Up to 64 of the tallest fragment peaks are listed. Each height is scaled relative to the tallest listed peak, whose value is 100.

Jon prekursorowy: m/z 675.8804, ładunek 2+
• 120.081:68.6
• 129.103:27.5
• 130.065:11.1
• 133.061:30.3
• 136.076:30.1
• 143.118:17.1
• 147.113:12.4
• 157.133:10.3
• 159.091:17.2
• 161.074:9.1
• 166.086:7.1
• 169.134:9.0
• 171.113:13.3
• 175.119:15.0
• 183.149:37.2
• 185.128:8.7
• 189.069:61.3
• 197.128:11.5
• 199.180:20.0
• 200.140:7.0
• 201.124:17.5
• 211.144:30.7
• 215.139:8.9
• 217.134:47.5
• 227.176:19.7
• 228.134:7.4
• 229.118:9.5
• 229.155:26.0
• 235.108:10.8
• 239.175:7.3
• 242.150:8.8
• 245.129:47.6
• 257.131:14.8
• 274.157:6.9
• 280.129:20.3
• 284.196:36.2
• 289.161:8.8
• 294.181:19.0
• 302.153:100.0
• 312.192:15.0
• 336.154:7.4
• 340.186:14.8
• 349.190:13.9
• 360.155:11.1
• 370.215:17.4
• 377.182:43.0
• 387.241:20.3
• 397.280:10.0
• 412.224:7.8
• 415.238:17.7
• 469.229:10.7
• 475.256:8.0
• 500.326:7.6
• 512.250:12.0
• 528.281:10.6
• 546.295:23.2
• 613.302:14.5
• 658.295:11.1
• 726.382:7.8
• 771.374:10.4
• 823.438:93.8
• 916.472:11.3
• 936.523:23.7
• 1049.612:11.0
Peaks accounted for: 129.10 y1-H2O; 136.08 imm Y; 147.11 y1; 161.07 a2; 189.07 b2; 274.16 a3; 284.20 internal GLL; 294.18 internal PLT-H2O; 302.15 b3; 312.19 internal PLT; 336.15 internal TYA; 349.19 y3; 387.24 a4; 397.28 internal GLLL; 412.22 y7++; 415.24 b4; 475.26 internal PLTY; 512.25 y4; 546.30 internal PLTYA; 613.30 y5; 726.38 y6; 823.44 y7; 936.52 y8; 1049.61 y9
Sequence: MGLLLPLTYAMK
ID confidence: very high
Calculated monoisotopic mass: 1349.7451 Da
Mass error: +0.8 ppm
Share of listed intensity explained: 45%
Bond coverage: 9 of 11
Species: Mus musculus

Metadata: The sample material stems from Mus musculus. Sample details: material: kidney mitochondrial membranes; genotype: Ndufs4 knockout (-/-); health: Leigh syndrome model; time: age 4-5 weeks. Enzymatic digestion was performed using trypsin. MS2 spectra: HCD, acquired on Q Exactive HF.